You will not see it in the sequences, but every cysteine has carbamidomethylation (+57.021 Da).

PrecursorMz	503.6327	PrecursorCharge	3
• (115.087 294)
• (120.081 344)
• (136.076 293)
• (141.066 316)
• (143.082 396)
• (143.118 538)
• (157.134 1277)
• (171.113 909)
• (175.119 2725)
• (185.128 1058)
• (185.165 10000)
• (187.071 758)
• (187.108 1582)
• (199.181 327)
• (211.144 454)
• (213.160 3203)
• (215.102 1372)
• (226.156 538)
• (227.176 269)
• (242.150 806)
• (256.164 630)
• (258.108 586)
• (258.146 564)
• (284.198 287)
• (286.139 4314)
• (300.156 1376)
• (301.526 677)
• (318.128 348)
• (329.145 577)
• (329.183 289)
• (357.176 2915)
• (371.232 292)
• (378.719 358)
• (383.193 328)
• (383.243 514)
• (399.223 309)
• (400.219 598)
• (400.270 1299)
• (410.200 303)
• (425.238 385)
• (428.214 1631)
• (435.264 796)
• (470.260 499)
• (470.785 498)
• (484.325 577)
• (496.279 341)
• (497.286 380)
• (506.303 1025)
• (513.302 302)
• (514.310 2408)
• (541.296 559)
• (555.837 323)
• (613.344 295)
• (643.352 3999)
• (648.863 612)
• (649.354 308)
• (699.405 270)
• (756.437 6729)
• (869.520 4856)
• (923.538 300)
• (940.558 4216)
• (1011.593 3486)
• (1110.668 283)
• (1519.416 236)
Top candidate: VLADVAAILENPKR
Probability: 99%
Not ruled out: n/a
Molecular formula: C67H117N19O20
Monoisotopic mass: 1507.8722 Da
Backbone bonds with an ion: 11 of 13
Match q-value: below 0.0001
Neutral mass: 1507.876 Da
Residues the ladder does not order: V1-L2, P12-K13
Matched peaks: y(1)+ at 175.119, y(3)+ at 400.270, y(4)+ at 514.310, y(5)+ at 643.352, y(6)+ at 756.437, y(6)++ at 378.719, y(7)+ at 869.520, y(7)++ at 435.264, y(8)+ at 940.558, y(8)++ at 470.785, y(9)+ at 1011.593, y(9)++ at 506.303, y(10)+ at 1110.668, y(10)++ at 555.837, y(11)++ at 613.344, y(12)++ at 648.863, b(2)+ at 213.160, b(3)+ at 284.198, b(4)+ at 399.223, y(3)-NH3+ at 383.243, y(4)-NH3+ at 497.286, y(8)-NH3+ at 923.538, a(2)+ at 185.165, a(4)+ at 371.232, int(AA-CO) at 115.087, int(AA) at 143.082, int(VA-CO) at 143.118, int(LA-CO) at 157.134, int(VA) at 171.113, int(LA) at 185.128, int(AD) at 187.071, int(DV-CO) at 187.108, int(IL-CO) at 199.181, int(DV) at 215.102, int(PK) at 226.156, int(IL) at 227.176, int(VAA) at 242.150, int(AAI) at 256.164, int(ADV) at 286.139, int(LAD) at 300.156, int(LEN) at 357.176, int(ILEN) at 470.260

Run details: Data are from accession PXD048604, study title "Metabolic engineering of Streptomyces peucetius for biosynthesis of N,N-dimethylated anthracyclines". The biological material was derived from Streptomyces peucetius subsp. caesius. Proteolysis: trypsin. Acquisition details: instrument Q Exactive HF, fragmentation HCD.